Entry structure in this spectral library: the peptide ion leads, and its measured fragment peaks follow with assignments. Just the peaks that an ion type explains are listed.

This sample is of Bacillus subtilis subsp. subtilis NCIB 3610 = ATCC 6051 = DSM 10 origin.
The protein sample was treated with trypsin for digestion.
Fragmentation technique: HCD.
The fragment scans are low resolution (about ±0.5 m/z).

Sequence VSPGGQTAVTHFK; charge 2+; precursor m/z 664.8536
256.16	4	a(3)
276.14	3	y(2)-18
284.11	3	b(3)
294.17	10	y(2)
398.17	5	b(5)
413.18	3	y(3)-18
431.21	7	y(3)
523.32	10	y(10)^2+
532.16	10	y(4)
571.97	100	y(11)^2+
615.52	8	y(12)^2+
631.15	8	y(5)
632.30	3	y(5) 13C
655.85	10	precursor-18^2+
702.33	7	y(6)
803.27	12	y(7)
804.30	5	y(7) 13C
914.35	11	y(8)-17
988.43	4	y(9)
1045.48	14	y(10)
1046.43	6	y(10) 13C
1142.53	11	y(11)
How sure: 99%

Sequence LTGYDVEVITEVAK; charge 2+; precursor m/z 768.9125
215.14	89	b(2)
218.09	33	y(2)
254.09	81	b(3)-18
272.18	15	b(3)
317.21	24	y(3)
407.14	51	a(4)
435.18	15	b(4)
446.28	30	y(4)
547.19	70	y(5)
548.22	14	y(5) 13C
550.22	17	b(5)
660.31	71	y(6)
759.38	81	y(7)
760.37	25	y(7) 13C
888.46	100	y(8)
889.42	30	y(8) 13C
987.50	54	y(9)
988.50	18	y(9) 13C
1102.60	95	y(10)
1103.64	25	y(10) 13C
How sure: 99%